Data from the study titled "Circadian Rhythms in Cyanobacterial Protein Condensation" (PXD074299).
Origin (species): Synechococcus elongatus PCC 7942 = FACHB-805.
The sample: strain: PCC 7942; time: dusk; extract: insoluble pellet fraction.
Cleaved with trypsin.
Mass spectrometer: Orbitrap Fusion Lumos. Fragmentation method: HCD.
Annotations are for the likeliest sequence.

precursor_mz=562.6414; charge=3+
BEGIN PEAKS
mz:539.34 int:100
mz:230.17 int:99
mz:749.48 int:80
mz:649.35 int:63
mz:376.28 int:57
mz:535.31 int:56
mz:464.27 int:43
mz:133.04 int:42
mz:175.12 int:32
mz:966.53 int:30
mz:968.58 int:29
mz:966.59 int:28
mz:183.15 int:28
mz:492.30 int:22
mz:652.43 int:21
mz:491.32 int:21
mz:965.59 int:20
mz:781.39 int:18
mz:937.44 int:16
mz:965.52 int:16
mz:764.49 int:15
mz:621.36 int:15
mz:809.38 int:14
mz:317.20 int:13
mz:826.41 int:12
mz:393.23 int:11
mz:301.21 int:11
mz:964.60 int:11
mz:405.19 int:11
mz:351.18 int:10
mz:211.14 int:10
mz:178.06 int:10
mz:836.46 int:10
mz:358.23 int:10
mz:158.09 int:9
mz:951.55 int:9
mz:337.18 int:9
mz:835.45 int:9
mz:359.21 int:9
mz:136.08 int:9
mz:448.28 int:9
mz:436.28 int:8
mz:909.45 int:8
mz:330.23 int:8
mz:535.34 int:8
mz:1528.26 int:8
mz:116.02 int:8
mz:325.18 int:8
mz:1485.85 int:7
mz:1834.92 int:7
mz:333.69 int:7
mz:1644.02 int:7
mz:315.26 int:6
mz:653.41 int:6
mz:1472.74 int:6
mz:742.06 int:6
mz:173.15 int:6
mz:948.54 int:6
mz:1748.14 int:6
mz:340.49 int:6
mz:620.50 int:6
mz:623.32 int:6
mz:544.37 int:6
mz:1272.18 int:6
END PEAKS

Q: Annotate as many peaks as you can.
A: 376.28 [y1] | 539.34 [y2] | 652.43 [y3] | 749.48 [y4] | 317.20 [b1] | 464.27 [b2] | 535.31 [b3] | 649.35 [b4] | 809.38 [b5] | 937.44 [b6] | 436.28 [a2] | 621.36 [a4] | 781.39 [a5] | 909.45 [a6] | 133.04 [immonium C(cam)] | 136.08 [immonium Y] | 230.17 [cleaved tag]

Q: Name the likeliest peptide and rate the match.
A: [TMT6plex]-SFANC[Carbamidomethyl]QPIYK[TMT6plex] (confidence 99%)

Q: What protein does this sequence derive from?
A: Adenylosuccinate synthetase (purA, Q31KI0), residues 362 to 371 (not unique: other genes encoding it, 1).

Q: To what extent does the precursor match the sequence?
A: The calculated m/z equals 562.6410; accordingly, the error equals +0.7 ppm.